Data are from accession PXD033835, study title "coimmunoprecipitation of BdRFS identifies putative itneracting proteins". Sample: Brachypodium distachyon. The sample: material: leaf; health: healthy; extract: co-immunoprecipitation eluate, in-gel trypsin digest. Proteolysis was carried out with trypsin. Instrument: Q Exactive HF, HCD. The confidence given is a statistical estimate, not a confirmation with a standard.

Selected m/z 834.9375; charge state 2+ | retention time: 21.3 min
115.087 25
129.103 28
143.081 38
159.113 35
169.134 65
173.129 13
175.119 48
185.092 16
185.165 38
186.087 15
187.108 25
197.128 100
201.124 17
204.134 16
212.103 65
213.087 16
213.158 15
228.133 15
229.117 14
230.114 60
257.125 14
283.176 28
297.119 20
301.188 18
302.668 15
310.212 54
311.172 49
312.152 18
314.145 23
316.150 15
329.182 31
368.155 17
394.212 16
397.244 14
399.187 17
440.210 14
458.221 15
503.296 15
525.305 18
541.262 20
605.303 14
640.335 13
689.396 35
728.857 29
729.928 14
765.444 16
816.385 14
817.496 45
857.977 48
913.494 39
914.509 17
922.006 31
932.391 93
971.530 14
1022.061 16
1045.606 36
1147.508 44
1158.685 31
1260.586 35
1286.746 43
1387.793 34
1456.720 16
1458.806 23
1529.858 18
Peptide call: IVPVLSQPDDSWQGK, 90%
Modified residues: none
Formula: C75H117N19O24
Calculated monoisotopic mass: 1667.8519 Da
Error: +5.1 ppm
Source protein: FAD-binding FR-type domain-containing protein (LOC100838388, I1HJ25)
Protein positions: 223-237
Residues the ladder does not order: I1-V2, S6-D10, S11-Q13, G14-K15
Annotation:
  310.212 b3
  1147.508 y10
  185.165 a2
  1260.586 y11
  728.857 y13++
  129.103 y1-H2O
  187.108 y2-NH3
  204.134 y2
  1456.720 y13
  213.158 b2
  605.303 y5